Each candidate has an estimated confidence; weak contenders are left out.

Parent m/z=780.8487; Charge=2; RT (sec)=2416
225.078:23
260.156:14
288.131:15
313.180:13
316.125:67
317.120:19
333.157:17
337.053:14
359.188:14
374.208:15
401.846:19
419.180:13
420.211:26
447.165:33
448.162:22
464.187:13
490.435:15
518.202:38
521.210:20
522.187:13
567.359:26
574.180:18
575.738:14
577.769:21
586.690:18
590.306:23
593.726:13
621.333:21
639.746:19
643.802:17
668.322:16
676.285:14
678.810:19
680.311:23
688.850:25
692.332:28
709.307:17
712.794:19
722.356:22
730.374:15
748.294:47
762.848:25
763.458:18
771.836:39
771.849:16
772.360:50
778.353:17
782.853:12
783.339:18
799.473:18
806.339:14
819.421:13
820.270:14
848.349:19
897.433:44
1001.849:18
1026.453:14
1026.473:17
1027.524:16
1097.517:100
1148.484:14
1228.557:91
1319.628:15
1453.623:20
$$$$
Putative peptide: [Carbamidomethyl]-QFMAETQFTSGEK
Posterior probability: 30%
Runners-up: something else, 70%
Neutral mass: 1559.683 Da
Assigned peaks:
* 1097.517 = y10
* 1228.557 = y11
* 316.125 = b2-NH3
* 748.294 = b6-NH3
* 897.433 = y8
* 518.202 = b4-NH3
* 447.165 = b3-NH3
* 420.211 = y4
* 333.157 = b2
* 1026.473 = y9
* 771.849 = prec-H2O(2+)
* 668.322 = y6

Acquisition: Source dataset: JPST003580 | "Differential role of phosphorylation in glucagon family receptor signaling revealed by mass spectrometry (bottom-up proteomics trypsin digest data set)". Sample origin: Homo sapiens. Experimental condition: strain: FreeStyle 293-F; material: cells; treatment: biotinylated GCGR agonist; dose: 1 µM; time: 10 min. The peptides come from proteins digested with trypsin.